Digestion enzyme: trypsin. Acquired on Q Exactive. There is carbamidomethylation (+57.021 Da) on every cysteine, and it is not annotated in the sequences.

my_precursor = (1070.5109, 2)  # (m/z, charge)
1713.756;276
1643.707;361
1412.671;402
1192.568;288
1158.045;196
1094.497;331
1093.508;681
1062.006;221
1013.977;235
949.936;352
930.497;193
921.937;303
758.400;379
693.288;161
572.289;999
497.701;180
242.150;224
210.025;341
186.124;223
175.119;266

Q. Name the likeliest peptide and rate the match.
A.
1. IQGKADDGYVGYDSVPYHR | very strong

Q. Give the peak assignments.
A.
- 572.29: y4
- 1093.51: y9
- 1412.67: y12
- 758.40: y6
- 949.94: y17++
- 1192.57: y10
- 1713.76: y15
- 175.12: y1
- 1013.98: y18++
- 242.15: b2
- 186.12: GK internal
- 1062.01: precursor-NH3++

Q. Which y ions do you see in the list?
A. y1, y4, y6, y9, y10, y12, y15, y17 and y18.